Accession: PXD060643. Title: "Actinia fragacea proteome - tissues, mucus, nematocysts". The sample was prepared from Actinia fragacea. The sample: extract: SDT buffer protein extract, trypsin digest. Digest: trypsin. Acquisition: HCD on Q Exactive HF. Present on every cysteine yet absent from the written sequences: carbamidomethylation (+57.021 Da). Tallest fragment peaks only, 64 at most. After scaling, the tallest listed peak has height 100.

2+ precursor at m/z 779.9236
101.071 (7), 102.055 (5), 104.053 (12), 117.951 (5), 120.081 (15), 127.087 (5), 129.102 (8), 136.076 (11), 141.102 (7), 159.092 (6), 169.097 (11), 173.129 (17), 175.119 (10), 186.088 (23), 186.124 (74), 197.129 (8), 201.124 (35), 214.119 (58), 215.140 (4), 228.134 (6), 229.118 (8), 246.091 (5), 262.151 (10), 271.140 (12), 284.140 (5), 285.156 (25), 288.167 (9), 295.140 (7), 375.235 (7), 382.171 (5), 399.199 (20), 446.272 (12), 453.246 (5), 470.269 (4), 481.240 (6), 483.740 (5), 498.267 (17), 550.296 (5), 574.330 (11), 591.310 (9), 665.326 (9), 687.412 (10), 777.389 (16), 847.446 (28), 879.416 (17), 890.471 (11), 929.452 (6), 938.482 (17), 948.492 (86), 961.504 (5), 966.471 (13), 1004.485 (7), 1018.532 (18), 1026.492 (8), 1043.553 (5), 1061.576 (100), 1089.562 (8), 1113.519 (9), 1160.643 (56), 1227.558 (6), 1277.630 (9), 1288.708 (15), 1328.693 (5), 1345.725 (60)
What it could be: {"NVGQVITCLQALSR": 0.99}
Mods: only the fixed ones
Formula: C65H115N21O21S
Calculated monoisotopic mass: 1557.8297 Da
Precursor mass error: +1.9 ppm
Cleavages seen: 12 of 13
Protein match: Myophilin-like isoform X1 (LOC116302598, A0A6P8IMJ4)
Protein positions: 121-134
Assignments: [(101.071, "immonium Q"), (173.129, "internal LS-CO"), (175.119, "y1"), (186.088, "internal GQ"), (186.124, "a2"), (197.129, "internal IT-H2O"), (201.124, "internal LS"), (214.119, "b2"), (215.140, "internal IT"), (228.134, "internal QV"), (262.151, "y2"), (271.140, "b3"), (285.156, "internal VGQ"), (375.235, "y3"), (382.171, "b4-NH3"), (399.199, "b4"), (446.272, "y4"), (470.269, "a5"), (481.240, "b5-NH3"), (498.267, "b5"), (574.330, "y5"), (687.412, "y6"), (847.446, "y7"), (948.492, "y8"), (1061.576, "y9"), (1160.643, "y10"), (1288.708, "y11"), (1328.693, "y12-NH3"), (1345.725, "y12")]